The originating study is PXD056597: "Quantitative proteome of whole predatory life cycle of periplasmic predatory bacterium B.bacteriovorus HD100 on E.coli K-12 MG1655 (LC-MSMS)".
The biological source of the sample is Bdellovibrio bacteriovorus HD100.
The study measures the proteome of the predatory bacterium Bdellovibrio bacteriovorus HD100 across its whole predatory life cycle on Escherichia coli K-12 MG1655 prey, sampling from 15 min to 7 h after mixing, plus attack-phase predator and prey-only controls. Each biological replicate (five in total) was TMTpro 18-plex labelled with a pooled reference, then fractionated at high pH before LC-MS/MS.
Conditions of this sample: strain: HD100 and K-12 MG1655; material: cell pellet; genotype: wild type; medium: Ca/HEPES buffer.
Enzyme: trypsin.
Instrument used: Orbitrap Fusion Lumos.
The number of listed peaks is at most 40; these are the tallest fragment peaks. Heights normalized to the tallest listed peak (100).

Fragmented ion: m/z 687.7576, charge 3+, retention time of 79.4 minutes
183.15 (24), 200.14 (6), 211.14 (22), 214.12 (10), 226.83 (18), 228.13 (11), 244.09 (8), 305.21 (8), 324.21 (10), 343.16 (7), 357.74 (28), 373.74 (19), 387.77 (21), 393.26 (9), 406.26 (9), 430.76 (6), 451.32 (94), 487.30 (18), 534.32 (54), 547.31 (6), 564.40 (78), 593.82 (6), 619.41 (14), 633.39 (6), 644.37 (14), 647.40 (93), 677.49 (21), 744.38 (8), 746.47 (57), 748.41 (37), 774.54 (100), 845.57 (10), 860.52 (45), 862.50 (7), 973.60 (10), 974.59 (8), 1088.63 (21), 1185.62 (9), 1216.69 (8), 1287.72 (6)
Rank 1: [+304.2071]-TQIVNLDQAPLIK[+304.2071]
Confidence in the match: confident
Molecular formula: C81[13C]14H163N19[15N]4O26
Theoretical neutral mass: 2060.2491 Da
Order not shown by the fragments: none
Fragment assignments:
183.15 24 int PL-CO
200.14 6 int NL-CO
211.14 22 int PL
214.12 10 int VN
226.83 18 n/a
228.13 11 int NL
244.09 8 int DQ
305.21 8 tag ion
324.21 10 n/a
343.16 7 int NLD
357.74 28 n/a
373.74 19 n/a
387.77 21 y4++
393.26 9 n/a
406.26 9 b1
430.76 6 n/a
451.32 94 y1
487.30 18 n/a
534.32 54 b2
547.31 6 n/a
564.40 78 y2
593.82 6 n/a
619.41 14 a3
633.39 6 n/a
644.37 14 n/a
647.40 93 b3
677.49 21 y3
744.38 8 n/a
746.47 57 b4
748.41 37 n/a
774.54 100 y4
845.57 10 y5
860.52 45 b5
862.50 7 n/a
973.60 10 b6
974.59 8 n/a
1088.63 21 b7
1185.62 9 n/a
1216.69 8 b8
1287.72 6 b9